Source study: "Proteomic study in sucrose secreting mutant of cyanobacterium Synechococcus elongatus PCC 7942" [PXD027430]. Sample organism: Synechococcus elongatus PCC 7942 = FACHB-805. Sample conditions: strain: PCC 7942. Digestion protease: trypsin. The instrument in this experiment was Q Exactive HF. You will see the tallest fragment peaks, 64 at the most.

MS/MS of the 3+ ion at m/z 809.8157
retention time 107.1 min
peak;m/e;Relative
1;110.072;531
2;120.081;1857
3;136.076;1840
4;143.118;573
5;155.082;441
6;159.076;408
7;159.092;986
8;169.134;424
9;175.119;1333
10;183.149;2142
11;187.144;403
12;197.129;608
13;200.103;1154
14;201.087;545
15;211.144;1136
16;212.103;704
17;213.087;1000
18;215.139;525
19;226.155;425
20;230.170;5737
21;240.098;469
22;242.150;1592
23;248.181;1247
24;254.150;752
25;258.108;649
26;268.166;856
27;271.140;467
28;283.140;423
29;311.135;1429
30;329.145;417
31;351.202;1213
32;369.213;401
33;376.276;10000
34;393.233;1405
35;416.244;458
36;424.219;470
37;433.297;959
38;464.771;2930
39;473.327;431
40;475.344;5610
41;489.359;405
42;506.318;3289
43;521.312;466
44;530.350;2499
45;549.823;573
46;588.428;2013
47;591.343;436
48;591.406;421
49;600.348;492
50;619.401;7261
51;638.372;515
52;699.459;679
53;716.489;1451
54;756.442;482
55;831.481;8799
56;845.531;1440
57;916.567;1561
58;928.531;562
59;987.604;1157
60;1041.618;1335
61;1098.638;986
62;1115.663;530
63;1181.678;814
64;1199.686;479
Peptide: (tmt)-YLLPDPIGTLQAAEQLVK(tmt), probability 0.99
Modifications: a TMT 6/10/11-plex tag on the N-terminus and a TMT 6/10/11-plex tag on K18
Explained intensity: 77%
Residues whose order the peaks leave open: P4-D5
Peak identities:
- Y immonium, 136.076
- GT internal, 159.076
- LP-CO internal, 183.149
- TL-CO internal, 187.144
- TL-H2O internal, 197.129
- QA internal, 200.103
- AE internal, 201.087
- LP internal, 211.144
- PD internal, 213.087
- TL internal, 215.139
- tag ion, 230.170
- EQ-H2O internal, 240.098
- LQ internal, 242.150
- EQ internal, 258.108
- PIG internal, 268.166
- QAA internal, 271.140
- AEQ-H2O internal, 311.135
- AEQ internal, 329.145
- PIGT internal, 369.213
- y1, 376.276
- b1, 393.233
- y2, 475.344
- b2, 506.318
- y8-NH3²⁺, 549.823
- y3, 588.428
- a3, 591.406
- b3, 619.401
- y4-NH3, 699.459
- y4, 716.489
- b5, 831.481
- y5, 845.531
- y6, 916.567
- b6, 928.531
- y7, 987.604
- b7, 1041.618
- b8, 1098.638
- y8, 1115.663
- b9-H2O, 1181.678
- b9, 1199.686